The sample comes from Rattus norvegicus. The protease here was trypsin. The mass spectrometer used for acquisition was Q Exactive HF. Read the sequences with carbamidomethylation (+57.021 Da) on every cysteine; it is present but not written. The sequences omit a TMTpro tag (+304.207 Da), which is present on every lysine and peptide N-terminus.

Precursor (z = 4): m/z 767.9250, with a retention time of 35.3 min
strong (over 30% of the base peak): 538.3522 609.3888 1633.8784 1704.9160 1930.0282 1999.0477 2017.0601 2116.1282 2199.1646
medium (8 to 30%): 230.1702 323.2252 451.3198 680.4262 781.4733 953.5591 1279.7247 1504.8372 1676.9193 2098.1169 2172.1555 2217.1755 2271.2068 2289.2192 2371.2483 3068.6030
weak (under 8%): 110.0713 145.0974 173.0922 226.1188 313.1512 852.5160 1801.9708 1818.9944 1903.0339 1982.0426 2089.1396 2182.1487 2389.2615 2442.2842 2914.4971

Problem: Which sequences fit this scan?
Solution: SSHGSSKPQEAPQSVTATAASK
Match confidence: almost certain, 99%

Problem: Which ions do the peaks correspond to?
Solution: imm(H) 110.0713, int TA-CO 145.0974, int TA 173.0922, int PQ 226.1188, int PQS 313.1512, y1 451.3198, y2 538.3522, y3 609.3888, y4 680.4262, y5 781.4733, y6 852.5160, y7 953.5591, b7 1279.7247, b9 1504.8372, b10 1633.8784, a11 1676.9193, b11 1704.9160, b12 1801.9708, b13 1930.0282, b14-H2O 1999.0477, b14 2017.0601, b15-H2O 2098.1169, b15 2116.1282, b16-H2O 2199.1646, b16 2217.1755, b18-H2O 2371.2483, b18 2389.2615, b19-H2O 2442.2842

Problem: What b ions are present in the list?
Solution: b7, b9, b10, b11, b12, b13, b14, b15, b16 and b18.